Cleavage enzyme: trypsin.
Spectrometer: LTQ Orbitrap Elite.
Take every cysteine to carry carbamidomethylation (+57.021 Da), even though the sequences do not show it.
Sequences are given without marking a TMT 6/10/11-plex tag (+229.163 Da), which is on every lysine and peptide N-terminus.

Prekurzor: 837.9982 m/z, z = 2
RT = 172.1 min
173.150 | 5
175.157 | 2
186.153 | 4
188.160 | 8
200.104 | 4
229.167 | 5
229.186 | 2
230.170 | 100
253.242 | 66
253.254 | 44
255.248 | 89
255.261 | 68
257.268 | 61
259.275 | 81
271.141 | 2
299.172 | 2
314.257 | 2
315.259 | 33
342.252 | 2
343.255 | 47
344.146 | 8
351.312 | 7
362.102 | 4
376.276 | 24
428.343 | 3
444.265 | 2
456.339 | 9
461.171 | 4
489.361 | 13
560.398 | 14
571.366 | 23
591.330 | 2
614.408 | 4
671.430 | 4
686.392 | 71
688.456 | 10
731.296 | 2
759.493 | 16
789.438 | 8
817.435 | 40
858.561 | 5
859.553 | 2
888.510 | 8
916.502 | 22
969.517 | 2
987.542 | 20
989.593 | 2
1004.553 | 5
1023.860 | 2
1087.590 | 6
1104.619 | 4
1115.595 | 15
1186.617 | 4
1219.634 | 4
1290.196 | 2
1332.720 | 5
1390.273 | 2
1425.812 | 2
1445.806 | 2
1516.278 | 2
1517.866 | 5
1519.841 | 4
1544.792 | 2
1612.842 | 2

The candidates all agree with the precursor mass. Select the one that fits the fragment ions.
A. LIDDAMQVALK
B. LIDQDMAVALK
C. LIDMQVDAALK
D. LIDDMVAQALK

D: LIDDMVAQALK. Looking at matched b and y ions, we get 13 for A, 11 for B, 11 for C and 15 for D.

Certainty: high
Labelled peaks:
mz,ion
230.170,tag ion
271.141,AQA internal
299.172,VAQ internal
315.259,a1
343.255,b1
344.146,IDD internal
362.102,DDM internal
376.276,y1
428.343,a2
456.339,b2
461.171,DDMV internal
489.361,y2
560.398,y3
571.366,b3
671.430,y4-17
686.392,b4
688.456,y4
759.493,y5
789.438,a5
817.435,b5
858.561,y6
888.510,a6
916.502,b6
987.542,b7
1104.619,y8
1115.595,b8